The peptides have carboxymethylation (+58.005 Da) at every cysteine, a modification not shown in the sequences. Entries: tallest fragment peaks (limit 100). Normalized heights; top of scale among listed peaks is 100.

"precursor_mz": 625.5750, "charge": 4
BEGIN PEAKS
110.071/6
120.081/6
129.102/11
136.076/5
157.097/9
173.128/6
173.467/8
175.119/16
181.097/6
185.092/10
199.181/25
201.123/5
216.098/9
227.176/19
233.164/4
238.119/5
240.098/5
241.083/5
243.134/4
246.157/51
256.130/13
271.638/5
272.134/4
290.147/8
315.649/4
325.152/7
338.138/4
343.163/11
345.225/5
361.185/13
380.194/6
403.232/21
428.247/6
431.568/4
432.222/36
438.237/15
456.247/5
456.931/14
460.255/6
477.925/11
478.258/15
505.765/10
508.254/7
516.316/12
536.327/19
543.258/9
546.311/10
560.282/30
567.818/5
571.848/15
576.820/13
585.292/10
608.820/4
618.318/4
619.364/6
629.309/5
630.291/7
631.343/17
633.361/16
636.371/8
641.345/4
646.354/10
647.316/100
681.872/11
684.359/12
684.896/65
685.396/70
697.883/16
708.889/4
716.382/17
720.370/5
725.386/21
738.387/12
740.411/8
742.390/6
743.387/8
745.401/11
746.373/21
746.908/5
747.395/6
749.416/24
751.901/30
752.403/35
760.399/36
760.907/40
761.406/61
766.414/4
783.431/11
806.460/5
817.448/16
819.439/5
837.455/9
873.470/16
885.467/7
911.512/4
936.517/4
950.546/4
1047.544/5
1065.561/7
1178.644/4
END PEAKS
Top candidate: unknown
Observed mass: 2498.271 Da

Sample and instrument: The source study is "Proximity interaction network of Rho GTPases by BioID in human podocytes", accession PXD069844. Sample from Homo sapiens. The sample: material: immortalized podocytes, streptavidin pulldown; treatment: BioID bait Rac1; genotype: nucleotide-free mutant. Digestion of the proteins employed trypsin. Mass spectrometer: Orbitrap Fusion.